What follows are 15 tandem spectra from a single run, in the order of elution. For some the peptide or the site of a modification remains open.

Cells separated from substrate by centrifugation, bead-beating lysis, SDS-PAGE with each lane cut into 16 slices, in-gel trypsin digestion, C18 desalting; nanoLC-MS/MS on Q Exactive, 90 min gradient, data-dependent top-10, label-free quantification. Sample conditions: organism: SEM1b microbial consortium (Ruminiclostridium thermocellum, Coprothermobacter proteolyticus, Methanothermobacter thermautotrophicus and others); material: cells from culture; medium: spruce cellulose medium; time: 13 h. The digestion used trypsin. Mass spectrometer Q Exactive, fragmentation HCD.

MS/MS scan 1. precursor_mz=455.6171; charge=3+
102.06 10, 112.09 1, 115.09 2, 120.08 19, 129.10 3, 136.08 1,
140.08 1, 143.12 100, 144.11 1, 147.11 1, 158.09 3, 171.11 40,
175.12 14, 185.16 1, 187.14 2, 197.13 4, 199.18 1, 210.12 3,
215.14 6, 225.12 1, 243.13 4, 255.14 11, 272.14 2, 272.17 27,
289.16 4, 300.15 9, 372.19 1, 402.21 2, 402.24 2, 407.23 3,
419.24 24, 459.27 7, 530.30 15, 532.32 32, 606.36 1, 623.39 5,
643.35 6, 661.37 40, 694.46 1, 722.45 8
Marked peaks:
  530.30 y6+
  175.12 y1+
  722.45 b7+
  459.27 y5+
  623.39 b6+
  289.16 y3+
  158.09 y1-NH3+
  272.14 y3-NH3+
  402.24 y4+
  112.09 immonium R-NH3
  606.36 b6-NH3+
  694.46 a7+
Ranking:
* KPLLGNVIAGLGGR, fairly high

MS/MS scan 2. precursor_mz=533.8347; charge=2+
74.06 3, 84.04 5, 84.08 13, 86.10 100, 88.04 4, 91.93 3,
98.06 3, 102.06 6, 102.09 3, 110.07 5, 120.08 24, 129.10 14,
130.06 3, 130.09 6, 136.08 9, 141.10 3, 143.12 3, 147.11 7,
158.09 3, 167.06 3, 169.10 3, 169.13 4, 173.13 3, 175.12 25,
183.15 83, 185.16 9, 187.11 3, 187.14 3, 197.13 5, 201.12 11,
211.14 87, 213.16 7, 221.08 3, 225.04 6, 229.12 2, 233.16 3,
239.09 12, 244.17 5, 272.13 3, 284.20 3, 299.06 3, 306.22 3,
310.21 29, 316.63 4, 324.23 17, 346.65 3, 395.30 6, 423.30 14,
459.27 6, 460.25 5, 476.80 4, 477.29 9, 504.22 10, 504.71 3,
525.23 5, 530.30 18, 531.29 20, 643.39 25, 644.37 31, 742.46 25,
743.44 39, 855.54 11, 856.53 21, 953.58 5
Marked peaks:
  86.10 immonium L/I
  211.14 b2+
  183.15 a2+
  743.44 y7+
  644.37 y6+
  310.21 int PIV
  175.12 y1+
  856.53 y8+
  531.29 y5+
  324.23 b3+
  423.30 b4+
  185.16 int IV-CO
  477.29 y9++
  213.16 int IV
  395.30 a4+
  460.25 y4+
  953.58 y9+
  272.13 y2-H2O+
  306.22 b3-H2O+
  284.20 int VLA
  158.09 y1-NH3+
Ranking:
* LPIVLAAVN[Deamidated]R, medium

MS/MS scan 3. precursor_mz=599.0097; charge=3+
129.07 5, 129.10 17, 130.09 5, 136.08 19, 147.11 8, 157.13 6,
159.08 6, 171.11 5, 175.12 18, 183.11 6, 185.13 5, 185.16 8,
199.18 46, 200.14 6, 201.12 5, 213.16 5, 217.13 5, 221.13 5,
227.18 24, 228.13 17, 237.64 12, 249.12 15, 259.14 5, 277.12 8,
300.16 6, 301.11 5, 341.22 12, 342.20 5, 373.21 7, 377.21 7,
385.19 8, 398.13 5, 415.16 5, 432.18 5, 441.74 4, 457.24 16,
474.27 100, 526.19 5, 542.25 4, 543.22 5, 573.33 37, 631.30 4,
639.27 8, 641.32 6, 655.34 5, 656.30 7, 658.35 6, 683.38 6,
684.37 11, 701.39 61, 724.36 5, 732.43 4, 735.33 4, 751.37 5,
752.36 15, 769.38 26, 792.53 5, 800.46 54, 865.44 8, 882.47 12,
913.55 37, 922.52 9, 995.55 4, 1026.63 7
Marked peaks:
  474.27 y4+
  701.39 y6+
  800.46 y7+
  199.18 a2+
  913.55 y8+
  573.33 y5+
  769.38 b7+
  227.18 b2+
  175.12 y1+
  228.13 int IN
  457.24 y4-NH3+
  752.36 b7-NH3+
  237.64 y4++
  341.22 b3+
  882.47 b8+
  684.37 y6-NH3+
  185.16 int LV-CO
  865.44 b8-NH3+
  377.21 y3+
  1026.63 y9+
  200.14 int IN-CO
  641.32 b6+
  683.38 y6-H2O+
  300.16 int PTT
  301.11 int N[Deamidated]GQ
  259.14 y2-NH3+
  213.16 int LV
  751.37 b7-H2O+
  415.16 int NN[Deamidated]GQ
  342.20 y6-H2O++
  995.55 b9+
Ranking:
* LINN[Deamidated]GQQILVQVPTTR, medium
* LINNGQ[Deamidated]QILVQVPTTR, very low
* LIN[Deamidated]NGQQILVQVPTTR, very low

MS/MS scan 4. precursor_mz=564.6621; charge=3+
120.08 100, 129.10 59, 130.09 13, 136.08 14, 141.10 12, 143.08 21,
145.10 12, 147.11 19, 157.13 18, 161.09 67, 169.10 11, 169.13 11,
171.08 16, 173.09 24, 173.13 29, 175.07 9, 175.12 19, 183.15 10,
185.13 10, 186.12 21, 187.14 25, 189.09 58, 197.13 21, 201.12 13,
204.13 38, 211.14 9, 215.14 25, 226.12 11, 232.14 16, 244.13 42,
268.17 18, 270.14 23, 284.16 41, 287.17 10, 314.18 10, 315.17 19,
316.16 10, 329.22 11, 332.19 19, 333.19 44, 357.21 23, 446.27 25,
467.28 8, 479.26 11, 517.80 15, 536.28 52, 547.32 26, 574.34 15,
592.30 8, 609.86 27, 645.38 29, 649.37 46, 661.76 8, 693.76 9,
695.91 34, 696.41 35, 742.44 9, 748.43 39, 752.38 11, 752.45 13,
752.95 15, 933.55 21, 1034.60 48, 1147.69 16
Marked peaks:
  120.08 immonium F
  161.09 a2+
  129.10 y1-H2O+
  189.09 b2+
  536.28 y5+
  1034.60 y9+
  649.37 y6+
  244.13 int TAA
  284.16 b3-H2O+
  748.43 y7+
  204.13 y2+
  696.41 y13++ 13C
  695.91 y13++
  173.13 int SL-CO
  645.38 y12++
  609.86 y11++
  215.14 int LT
  187.14 int LT-CO
  173.09 int TA
  357.21 int LTAA
  143.08 int AA
  197.13 int LT-H2O
  933.55 y8+
  186.12 y2-H2O+
  147.11 y1+
  332.19 y3+
  315.17 y3-NH3+
  157.13 int AI-CO
  171.08 b2-H2O+
  1147.69 y10+
  517.80 y9++
  752.95 y14++ 13C
  574.34 y10++
  130.09 y1-NH3+
  201.12 int SL
  752.45 y14++
  145.10 int TA-CO
  226.12 int TAA-H2O
  479.26 y4+
  287.17 int TK[Carbamidomethyl]
  314.18 y3-H2O+
  185.13 int AI
  467.28 y8++
Ranking:
* TSLTAAITK[Carbamidomethyl]VLGFQGK, fairly high

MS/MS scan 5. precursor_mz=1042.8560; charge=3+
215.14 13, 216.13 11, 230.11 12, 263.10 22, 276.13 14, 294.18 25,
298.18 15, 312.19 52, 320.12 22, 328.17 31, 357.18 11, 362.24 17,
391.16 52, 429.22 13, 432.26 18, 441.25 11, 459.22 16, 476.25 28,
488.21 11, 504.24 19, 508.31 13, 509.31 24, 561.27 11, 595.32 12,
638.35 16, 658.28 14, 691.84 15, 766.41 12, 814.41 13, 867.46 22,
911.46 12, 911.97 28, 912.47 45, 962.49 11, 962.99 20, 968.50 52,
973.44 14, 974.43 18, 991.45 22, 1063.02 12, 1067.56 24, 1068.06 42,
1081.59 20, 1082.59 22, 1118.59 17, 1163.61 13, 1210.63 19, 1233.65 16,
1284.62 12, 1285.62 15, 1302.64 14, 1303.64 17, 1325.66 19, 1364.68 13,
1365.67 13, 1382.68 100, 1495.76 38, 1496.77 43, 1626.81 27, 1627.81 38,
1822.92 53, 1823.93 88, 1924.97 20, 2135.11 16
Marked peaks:
  1382.68 y12+
  1823.93 y16+ 13C
  1822.92 y16+
  312.19 int TPI
  968.50 y8+
  391.16 b4+
  912.47 y16++ 13C
  1496.77 y13+ 13C
  1068.06 y19++ 13C
  1495.76 y13+
  1627.81 y14+ 13C
  328.17 int PVM
  476.25 a5+
  911.97 y16++
  1626.81 y14+
  294.18 int TPI-H2O
  1067.56 y19++
  509.31 y4+
  991.45 b10+
  1082.59 y9+ 13C
  320.12 int GFD
  263.10 int FD
  867.46 y7+
  1081.59 y9+
  962.99 y17++ 13C
  1325.66 y11+
  1210.63 y10+
  504.24 b5+
  1303.64 b13+ 13C
  362.24 y3+
  638.35 y5+
  1285.62 b13-H2O+ 13C
  298.18 int TPV
  691.84 y12++
  973.44 b10-H2O+
  658.28 b7-NH3+
  1302.64 b13+
  276.13 b3+
  1365.67 y12-H2O+ 13C
  1364.68 y12-H2O+
  429.22 int TPVM
  215.14 int IT
  508.31 int PITPV
  230.11 int QT
  1284.62 b13-H2O+
  766.41 y6+
  216.13 int SK
  441.25 int PVMI
  962.49 y17++
  561.27 b6+
Ranking:
* AGFDLGNSQTPITPVMIGDEITTQEFSKK picked at isotope +2, high

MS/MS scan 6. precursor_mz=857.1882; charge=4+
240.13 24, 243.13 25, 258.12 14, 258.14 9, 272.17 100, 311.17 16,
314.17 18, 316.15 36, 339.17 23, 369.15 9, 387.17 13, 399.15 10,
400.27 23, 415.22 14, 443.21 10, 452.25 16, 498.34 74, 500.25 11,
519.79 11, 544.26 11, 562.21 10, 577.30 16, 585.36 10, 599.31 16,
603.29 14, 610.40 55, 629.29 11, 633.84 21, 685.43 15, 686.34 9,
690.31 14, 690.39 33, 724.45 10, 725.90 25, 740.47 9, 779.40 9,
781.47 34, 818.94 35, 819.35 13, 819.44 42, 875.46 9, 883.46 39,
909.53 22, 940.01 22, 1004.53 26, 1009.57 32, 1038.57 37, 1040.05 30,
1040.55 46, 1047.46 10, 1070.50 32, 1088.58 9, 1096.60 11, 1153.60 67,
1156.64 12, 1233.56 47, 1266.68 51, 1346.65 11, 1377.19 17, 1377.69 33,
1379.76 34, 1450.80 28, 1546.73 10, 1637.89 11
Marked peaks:
  272.17 y2+
  1153.60 y10+
  610.40 y5+
  1266.68 y11+
  1233.56 b11+
  1040.55 y18++ 13C
  819.44 y14++ 13C
  883.46 y15++
  1038.57 y9+
  316.15 b3+
  818.94 y14++
  781.47 y7+
  1379.76 y12+
  690.39 y12++
  1377.69 y24++ 13C
  1070.50 b10+
  1040.05 y18++
  1450.80 y13+
  1004.53 y17++
  725.90 y13++
  243.13 int EI
  240.13 int EK-H2O
  400.27 y3+
  909.53 y8+
  940.01 y16++
  633.84 y11++
  314.17 int LAE
  1377.19 y24++
  577.30 y10++
  258.12 int WA
  415.22 b4+
  387.17 int EWA
  1346.65 b12+
  519.79 y9++
  1096.60 y19++
  544.26 b5+
  500.25 int IEWA
  724.45 y6+
  562.21 int PEDGY
  443.21 int AEIE
  399.15 int PEDG
  1546.73 b14+
  258.14 int EK
  369.15 int EWA-H2O
Ranking:
* SVEVEKPEDGYLAEIEWALLDEQGNPLKPR picked at isotope +1, high

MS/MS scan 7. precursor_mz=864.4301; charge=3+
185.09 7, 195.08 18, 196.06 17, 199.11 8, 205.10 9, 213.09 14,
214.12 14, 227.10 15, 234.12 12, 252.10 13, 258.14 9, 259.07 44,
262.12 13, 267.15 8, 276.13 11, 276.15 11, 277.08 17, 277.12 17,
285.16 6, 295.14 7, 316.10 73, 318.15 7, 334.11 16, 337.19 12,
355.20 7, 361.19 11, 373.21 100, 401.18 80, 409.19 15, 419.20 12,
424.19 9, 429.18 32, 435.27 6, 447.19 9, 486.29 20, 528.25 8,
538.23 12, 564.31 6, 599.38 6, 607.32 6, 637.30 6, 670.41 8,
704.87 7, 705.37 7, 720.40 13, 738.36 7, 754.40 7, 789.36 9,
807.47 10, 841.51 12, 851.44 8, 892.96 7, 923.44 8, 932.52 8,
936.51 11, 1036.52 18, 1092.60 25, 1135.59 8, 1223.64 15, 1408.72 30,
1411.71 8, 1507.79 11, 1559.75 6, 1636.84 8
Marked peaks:
  373.21 y3+
  316.10 b3-H2O+
  259.07 b2-H2O+
  429.18 b4-H2O+
  1408.72 y13+
  1092.60 y10+
  486.29 y4+
  277.12 int FE
  277.08 b2+
  334.11 b3+
  227.10 int PE
  409.19 int NFF
  1223.64 y11+
  214.12 int VN
  213.09 b2-CH4SO+
  262.12 int NF
  419.20 a4+
  538.23 int NFFE
  234.12 int NF-CO
  1507.79 y14+
  936.51 y8+
  276.15 y2+
  361.19 int VNF
  807.47 y7+
  258.14 y2-H2O+
  789.36 b7-H2O+
  424.19 int FFE
  447.19 b4+
  528.25 b5-H2O+
  670.41 y6+
  1636.84 y15+
  199.11 int PE-CO
  267.15 int FF-CO
  295.14 int FF
  318.15 int M[Oxidation]GI
  705.37 y13++ 13C
  704.87 y13++
  355.20 y3-H2O+
  754.40 y14++
  285.16 int VGQ
  599.38 y5+
  435.27 int HALL
Ranking:
* EM[Oxidation]GIVNFFEVGQMGVEHALLPEK picked at isotope +1, high

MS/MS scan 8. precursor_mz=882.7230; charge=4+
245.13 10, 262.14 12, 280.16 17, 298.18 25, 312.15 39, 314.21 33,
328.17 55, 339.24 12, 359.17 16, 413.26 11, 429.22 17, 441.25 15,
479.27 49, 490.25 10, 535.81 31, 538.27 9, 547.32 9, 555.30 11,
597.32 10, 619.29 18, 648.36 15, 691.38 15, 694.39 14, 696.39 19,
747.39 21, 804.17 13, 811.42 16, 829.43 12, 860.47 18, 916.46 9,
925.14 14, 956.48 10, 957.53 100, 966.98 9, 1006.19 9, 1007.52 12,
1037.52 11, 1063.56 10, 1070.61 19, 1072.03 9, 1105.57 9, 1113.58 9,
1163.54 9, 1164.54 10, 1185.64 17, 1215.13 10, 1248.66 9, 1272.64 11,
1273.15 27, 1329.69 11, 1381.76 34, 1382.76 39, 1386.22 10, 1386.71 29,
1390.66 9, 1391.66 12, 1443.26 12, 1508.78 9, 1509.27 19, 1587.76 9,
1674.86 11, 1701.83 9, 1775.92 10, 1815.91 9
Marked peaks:
  957.53 y8+
  328.17 int PVM
  479.27 y8++
  1382.76 y12+ 13C
  312.15 int PVD
  1381.76 y12+
  314.21 b3+
  535.81 y9++
  1386.71 y24++ 13C
  1273.15 y22++ 13C
  298.18 int TPV
  747.39 y6+
  1070.61 y9+
  696.39 int PLKEEV
  860.47 y7+
  619.29 y5+
  429.22 int TPVM
  280.16 int TPV-H2O
  1185.64 y10+
  359.17 int MIN
  691.38 y12++
  441.25 int PVMI
  262.14 y2+
  339.24 int PLK
  555.30 int PVMIN
  1272.64 y22++
  1215.13 y21++
  597.32 int PLKEE
  1063.56 y18++
  490.25 y4+
  245.13 int MI
  956.48 y16++
  1386.22 y24++
Ranking:
* VLTPVMINLDGFVLTHTYEPVDIPLKEEVDK picked at isotope +3, fairly high
* VLTPVMIN[Deamidated]LDGFVLTHTYEPVDIPLKEEVDK picked at isotope +2, very low

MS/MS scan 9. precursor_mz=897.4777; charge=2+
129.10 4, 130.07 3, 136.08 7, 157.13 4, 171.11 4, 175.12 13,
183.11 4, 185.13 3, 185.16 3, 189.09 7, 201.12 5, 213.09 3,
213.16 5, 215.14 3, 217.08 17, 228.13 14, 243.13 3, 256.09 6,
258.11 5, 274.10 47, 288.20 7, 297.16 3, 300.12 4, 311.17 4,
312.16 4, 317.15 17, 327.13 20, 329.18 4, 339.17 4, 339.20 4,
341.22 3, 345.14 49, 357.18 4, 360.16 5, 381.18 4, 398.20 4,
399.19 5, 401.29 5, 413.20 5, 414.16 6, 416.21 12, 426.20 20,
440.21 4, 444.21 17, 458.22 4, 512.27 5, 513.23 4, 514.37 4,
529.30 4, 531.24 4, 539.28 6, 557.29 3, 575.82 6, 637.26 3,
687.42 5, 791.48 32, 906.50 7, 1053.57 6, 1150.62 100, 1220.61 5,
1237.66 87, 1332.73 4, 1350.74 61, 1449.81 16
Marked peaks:
  1150.62 y9+
  1237.66 y10+
  1350.74 y11+
  345.14 b4+
  274.10 b3+
  791.48 y6+
  327.13 b4-H2O+
  426.20 b5-H2O+
  444.21 b5+
  317.15 a4+
  217.08 b2+
  1449.81 y12+
  228.13 int GAV
  175.12 y1+
  416.21 a5+
  189.09 a2+
  288.20 y2+
  906.50 y7+
  539.28 b6-H2O+
  256.09 b3-H2O+
  1053.57 y8+
  575.82 y9++
  201.12 int LS
  258.11 int EGA
  401.29 y3+
  213.16 int VL
  687.42 y5-NH3+
  360.16 int PFD
  529.30 a6+
  171.11 int AV
  1332.73 y11-H2O+
  183.11 int LS-H2O
  514.37 y4+
  357.18 int EGAV
  185.16 int VL-CO
  557.29 b6+
  637.26 int PFDSW[Trp->Kynurenin]
  341.22 int GAVL
Ranking:
* SEGAVLSPFDSW[Trp->Kynurenin]LILR, fairly high

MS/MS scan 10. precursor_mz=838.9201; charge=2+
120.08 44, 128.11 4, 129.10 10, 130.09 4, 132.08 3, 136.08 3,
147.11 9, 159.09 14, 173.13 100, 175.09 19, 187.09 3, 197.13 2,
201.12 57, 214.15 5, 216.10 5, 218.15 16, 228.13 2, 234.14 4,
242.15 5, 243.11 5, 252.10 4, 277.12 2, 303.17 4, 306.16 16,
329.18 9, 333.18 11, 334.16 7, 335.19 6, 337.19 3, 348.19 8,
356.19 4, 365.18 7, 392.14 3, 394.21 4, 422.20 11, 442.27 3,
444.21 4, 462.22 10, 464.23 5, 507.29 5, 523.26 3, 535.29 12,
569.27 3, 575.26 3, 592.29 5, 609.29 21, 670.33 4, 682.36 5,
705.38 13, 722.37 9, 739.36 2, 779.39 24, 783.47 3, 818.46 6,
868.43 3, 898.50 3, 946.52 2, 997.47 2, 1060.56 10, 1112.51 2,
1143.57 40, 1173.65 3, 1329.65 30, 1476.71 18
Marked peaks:
  173.13 a2+
  201.12 b2+
  120.08 immonium F
  1143.57 y11+
  1329.65 y12+
  779.39 y7+
  609.29 y5+
  1476.71 y13+
  306.16 int FW-CO
  218.15 y2+
  159.09 immonium W
  333.18 y3+
  462.22 y4+
  129.10 y1-H2O+
  147.11 y1+
  722.37 y6+
  348.19 b3+
  334.16 int FW
  365.18 int N[Ammonia-loss]GPL
  130.09 y1-NH3+
  252.10 int N[Ammonia-loss]GP
  444.21 y4-H2O+
  392.14 int FED
  277.12 int FE
Ranking:
* TVFWN[Ammonia-loss]GPLGLFEDAK, medium

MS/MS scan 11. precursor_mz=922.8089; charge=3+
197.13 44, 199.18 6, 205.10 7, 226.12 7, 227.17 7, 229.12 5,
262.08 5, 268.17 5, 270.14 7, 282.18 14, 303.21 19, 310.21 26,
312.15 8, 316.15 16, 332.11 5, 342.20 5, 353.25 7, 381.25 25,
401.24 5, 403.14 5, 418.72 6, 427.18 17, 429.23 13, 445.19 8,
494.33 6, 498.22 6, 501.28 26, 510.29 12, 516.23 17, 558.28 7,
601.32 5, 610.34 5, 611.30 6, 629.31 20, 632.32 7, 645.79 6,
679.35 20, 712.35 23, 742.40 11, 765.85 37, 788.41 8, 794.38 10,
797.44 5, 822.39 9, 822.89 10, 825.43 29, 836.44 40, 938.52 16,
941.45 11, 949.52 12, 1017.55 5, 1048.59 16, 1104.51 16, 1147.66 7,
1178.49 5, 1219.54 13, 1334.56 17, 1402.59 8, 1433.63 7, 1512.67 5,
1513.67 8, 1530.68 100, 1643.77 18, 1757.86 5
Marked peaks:
  1530.68 y12+
  765.85 y12++
  310.21 int LPV
  381.25 b4+
  679.35 y5+
  303.21 y2+
  1643.77 y13+
  1334.56 y10+
  427.18 int PVDD
  316.15 int SDL
  1104.51 y8+
  282.18 b3+
  429.23 int SDLI
  1219.54 y9+
  510.29 int PVLAE
  941.45 y7+
  794.38 y6+
  822.89 y13++ 13C
  822.39 y13++
  1513.67 y12-NH3+
  445.19 int ESDL
  312.15 int PVD
  353.25 a4+
  1433.63 y11+
  494.33 b5+
  342.20 int DLI
  332.11 int ESD
  1512.67 y12-H2O+
  403.14 int AESD
Ranking:
* ALPVLAESDLIIPVDDYFDFNDRK picked at isotope +1, high

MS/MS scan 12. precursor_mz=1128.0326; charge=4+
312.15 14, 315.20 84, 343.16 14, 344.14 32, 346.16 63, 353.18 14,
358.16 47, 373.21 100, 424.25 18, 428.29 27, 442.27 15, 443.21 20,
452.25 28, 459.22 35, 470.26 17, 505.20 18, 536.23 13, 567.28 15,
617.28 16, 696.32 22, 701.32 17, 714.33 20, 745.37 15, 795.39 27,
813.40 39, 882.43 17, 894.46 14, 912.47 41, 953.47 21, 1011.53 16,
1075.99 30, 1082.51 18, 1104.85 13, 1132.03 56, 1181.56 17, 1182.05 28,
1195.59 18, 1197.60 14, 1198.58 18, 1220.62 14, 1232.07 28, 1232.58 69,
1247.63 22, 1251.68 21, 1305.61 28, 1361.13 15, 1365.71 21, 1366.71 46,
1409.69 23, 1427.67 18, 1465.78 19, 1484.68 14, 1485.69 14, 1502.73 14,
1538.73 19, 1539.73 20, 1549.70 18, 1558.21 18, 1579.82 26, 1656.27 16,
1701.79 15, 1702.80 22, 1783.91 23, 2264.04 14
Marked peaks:
  373.21 y3+
  1232.58 y32+++
  1132.03 y19++
  912.47 b9+
  813.40 b8+
  459.22 int DPVF
  344.14 int VDE
  1182.05 y20++ 13C
  1305.61 y22++
  1232.07 y21++
  452.25 b5-H2O+
  795.39 b8-H2O+
  1409.69 y12+
  696.32 b7-H2O+
  1702.80 y14+ 13C
  953.47 y8+
  443.21 int VDEV
  714.33 b7+
  1539.73 y13+ 13C
  1538.73 y13+
  1549.70 y26-NH3++
  1195.59 y10+
  1082.51 y9+
  1558.21 y26++
  470.26 b5+
  882.43 y7+
  1181.56 y20++
  1656.27 y28++
  1011.53 b10+
  617.28 y5+
  745.37 y6+
  1361.13 y23-NH3++
  1701.79 y14+
  567.28 b6-H2O+
  442.27 a5+
  353.18 b4-H2O+
  1197.60 b12+
  312.15 int DPV
  343.16 int AGVD
  1484.68 y25++
  894.46 b9-H2O+
Ranking:
* ELAGVDEVVVADPVFDN[Deamidated]QFTVIDDFAYEDVIEAHKEDPEK picked at isotope +1, medium
* ELAGVDEVVVADPVFDNQ[Deamidated]FTVIDDFAYEDVIEAHKEDPEK picked at isotope +1, very low

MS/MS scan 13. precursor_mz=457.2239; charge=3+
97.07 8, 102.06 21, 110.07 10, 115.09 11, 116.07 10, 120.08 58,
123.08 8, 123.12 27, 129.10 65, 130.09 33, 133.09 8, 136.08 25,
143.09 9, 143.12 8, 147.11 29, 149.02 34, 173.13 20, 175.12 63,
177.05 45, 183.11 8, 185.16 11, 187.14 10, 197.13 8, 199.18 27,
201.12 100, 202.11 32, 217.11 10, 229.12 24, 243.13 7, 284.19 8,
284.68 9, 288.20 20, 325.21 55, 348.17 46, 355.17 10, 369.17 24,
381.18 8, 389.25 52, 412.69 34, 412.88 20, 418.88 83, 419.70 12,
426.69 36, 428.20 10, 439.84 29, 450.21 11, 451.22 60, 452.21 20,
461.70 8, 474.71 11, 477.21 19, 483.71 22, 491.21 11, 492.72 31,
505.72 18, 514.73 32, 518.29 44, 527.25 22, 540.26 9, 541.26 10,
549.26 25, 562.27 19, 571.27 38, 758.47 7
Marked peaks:
  201.12 a2+
  418.88 y10+++
  175.12 y1+
  451.22 precursor-H2O+++
  389.25 y3+
  518.29 y4+
  571.27 y9++
  514.73 y8++
  229.12 b2+
  102.06 immonium E
  288.20 y2+
  562.27 y9-H2O++
  505.72 y8-H2O++
  450.21 y7++
  381.18 y9+++
Ranking:
* DLIETIEETLR + a calcium ion in place of two protons (+37.947 Da) (site open), fairly high

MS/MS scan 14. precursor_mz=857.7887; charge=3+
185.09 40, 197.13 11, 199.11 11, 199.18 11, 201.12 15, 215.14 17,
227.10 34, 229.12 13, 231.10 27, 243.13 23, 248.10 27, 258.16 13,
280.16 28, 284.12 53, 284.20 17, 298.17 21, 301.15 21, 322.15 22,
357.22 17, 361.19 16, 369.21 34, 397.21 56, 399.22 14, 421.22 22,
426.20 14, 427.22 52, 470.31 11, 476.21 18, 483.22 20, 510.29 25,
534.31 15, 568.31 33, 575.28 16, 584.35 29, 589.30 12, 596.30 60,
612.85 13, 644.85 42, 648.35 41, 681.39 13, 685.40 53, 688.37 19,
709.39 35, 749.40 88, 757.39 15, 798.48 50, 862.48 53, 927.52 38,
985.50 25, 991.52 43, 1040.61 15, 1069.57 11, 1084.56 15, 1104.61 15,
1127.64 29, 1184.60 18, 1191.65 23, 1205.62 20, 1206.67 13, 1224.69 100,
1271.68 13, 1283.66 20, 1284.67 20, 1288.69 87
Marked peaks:
  1224.69 y11-CH4SO+
  749.40 y6+
  1288.69 y11+
  596.30 b7+
  397.21 int PEGI
  862.48 y7+
  284.12 int PEG
  685.40 y6-CH4SO+
  427.22 int PSLE
  798.48 y7-CH4SO+
  991.52 y8+
  644.85 y11++
  648.35 y5+
  927.52 y8-CH4SO+
  709.39 b8+
  568.31 a7+
  1127.64 y10-CH4SO+
  584.35 y5-CH4SO+
  280.16 int PSL-H2O
  510.29 int PEGII
  1191.65 y10+
  322.15 y2+
  421.22 y3+
  298.17 int PSL
  1284.67 b13+ 13C
  1283.66 b13+
  483.22 b6+
  1184.60 b12+
  476.21 int GW[Trp->Kynurenin]ID
  284.20 int GII
  357.22 y3-CH4SO+
  361.19 int IGW[Trp->Kynurenin]
  1040.61 y9-CH4SO+
  534.31 y4+
  1104.61 y9+
  426.20 b5+
  1271.68 y11-NH3+
  258.16 y2-CH4SO+
  612.85 y11-CH4SO++
  681.39 a8+
  1069.57 b11+
  470.31 y4-CH4SO+
Ranking:
* AGAPEGIIGW[Trp->Kynurenin]IDVPSLELTNLVM[Oxidation]R, fairly high

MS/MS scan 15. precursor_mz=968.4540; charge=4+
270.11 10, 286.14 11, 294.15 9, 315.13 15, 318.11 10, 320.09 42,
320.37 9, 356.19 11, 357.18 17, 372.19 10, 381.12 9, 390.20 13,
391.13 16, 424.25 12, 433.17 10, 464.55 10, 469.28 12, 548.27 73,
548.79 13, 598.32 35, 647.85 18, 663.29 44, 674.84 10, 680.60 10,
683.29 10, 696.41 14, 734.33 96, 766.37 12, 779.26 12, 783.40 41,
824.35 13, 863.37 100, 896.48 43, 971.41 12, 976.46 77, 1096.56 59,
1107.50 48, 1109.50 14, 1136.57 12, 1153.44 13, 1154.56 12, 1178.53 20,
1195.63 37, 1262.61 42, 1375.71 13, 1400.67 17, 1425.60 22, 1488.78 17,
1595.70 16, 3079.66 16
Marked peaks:
  863.37 y8+
  734.33 y7+
  976.46 y9+
  548.27 y5+
  1096.56 b11+
  1107.50 y10+
  663.29 y6+
  896.48 b9+
  783.40 b8+
  1195.63 b12+
  1178.53 y11+
  357.18 int INE
  315.13 int NEA
  390.20 y3+
  766.37 b8-NH3+
  469.28 b5+
  286.14 int GID
  356.19 b4+
  318.11 int MDA
  433.17 int GIDM[Oxidation]
  372.19 y3-H2O+
Ranking:
* AVANINEALAEVVIGMDAYDQAGIDM[Oxidation]AMIEADGTENK picked at isotope +2, low
* AVANINEALAEVVIGM[Oxidation]DAYDQAGIDMAMIEADGTENK picked at isotope +2, very low